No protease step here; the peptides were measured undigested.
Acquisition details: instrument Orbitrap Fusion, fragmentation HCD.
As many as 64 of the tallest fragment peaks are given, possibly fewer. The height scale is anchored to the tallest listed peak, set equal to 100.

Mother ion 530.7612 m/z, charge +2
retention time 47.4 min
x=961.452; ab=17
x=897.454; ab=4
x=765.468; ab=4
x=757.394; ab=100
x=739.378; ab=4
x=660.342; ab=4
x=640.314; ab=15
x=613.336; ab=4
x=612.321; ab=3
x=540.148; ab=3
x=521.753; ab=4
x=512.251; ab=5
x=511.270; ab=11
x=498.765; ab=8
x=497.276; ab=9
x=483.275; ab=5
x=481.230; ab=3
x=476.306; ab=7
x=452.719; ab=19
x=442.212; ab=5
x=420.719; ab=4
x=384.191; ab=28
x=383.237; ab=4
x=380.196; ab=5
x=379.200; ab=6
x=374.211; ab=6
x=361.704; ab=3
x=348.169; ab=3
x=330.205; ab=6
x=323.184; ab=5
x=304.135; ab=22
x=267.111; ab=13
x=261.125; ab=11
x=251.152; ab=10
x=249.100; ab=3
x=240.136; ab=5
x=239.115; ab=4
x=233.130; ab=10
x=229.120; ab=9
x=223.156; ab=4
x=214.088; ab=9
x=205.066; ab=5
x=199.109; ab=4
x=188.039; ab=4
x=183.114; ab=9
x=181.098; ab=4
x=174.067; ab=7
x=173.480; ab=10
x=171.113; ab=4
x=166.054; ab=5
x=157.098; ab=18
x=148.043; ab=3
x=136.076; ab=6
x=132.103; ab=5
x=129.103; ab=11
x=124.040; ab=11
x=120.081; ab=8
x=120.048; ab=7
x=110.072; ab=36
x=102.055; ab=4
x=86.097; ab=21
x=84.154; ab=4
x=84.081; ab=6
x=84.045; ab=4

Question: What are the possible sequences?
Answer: VGM(ox)PYLHEV
Est. probability: 0.99

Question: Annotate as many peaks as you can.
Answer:
E-H2O immonium	84.045
L/I immonium	86.097
E immonium	102.055
H immonium	110.072
a2	129.103
Y immonium	136.076
b2	157.098
internal GM(ox)	205.066
internal LH-CO	223.156
y2-H2O	229.120
internal PY-CO	233.130
internal HE-CO	239.115
y4-H2O++	240.136
internal HE-H2O	249.100
internal LH	251.152
internal PY	261.125
internal HE	267.111
b3	304.135
internal PYL	374.211
y6++	379.200
internal LHE	380.196
y3	384.191
y7-CH4SO++	420.719
y7++	452.719
y8++	481.230
y4	497.276
precursor-CH4SO++	498.765
internal PYLH	511.270
b6-CH4SO	613.336
internal PYLHE	640.314
y5	660.342
y6-H2O	739.378
y6	757.394
y8-CH4SO	897.454
y8	961.452

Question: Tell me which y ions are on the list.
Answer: y3, y4, y5, y6, y7 and y8.

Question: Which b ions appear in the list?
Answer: b2 and b3.